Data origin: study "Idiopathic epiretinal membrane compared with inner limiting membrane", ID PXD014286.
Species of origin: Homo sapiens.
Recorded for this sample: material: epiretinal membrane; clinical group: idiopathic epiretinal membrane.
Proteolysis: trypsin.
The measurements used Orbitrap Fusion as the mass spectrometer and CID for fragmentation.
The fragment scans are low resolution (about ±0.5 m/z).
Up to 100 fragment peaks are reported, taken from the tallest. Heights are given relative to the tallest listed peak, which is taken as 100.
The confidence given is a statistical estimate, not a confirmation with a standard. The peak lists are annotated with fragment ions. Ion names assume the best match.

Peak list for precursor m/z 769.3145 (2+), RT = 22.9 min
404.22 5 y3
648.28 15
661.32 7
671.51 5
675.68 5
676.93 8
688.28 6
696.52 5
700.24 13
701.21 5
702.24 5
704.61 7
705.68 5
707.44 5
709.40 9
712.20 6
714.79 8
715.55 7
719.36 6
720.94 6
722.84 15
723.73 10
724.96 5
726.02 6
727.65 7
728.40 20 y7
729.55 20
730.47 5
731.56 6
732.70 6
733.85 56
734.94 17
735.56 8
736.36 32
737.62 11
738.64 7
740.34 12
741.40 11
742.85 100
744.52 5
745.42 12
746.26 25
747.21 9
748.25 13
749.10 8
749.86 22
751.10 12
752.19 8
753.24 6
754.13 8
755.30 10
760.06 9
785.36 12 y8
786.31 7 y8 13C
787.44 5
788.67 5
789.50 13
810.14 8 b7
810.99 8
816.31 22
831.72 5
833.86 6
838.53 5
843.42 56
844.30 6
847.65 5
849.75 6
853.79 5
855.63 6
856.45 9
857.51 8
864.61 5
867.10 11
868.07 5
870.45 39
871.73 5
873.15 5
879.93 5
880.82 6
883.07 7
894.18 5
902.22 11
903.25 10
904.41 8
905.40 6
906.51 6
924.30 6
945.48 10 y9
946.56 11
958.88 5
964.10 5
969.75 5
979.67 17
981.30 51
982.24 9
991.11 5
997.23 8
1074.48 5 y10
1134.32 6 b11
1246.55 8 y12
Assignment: C(cam)MGDEC(cam)GPGGIQTR 90%
Elemental formula: C58H96N20O23S3; Precursor error: +1.6 ppm; Cleavages seen: 6 of 13; Species: Homo sapiens; Residues the ladder does not order: C1-M2, G3-D4, P8-I11, Q12-R14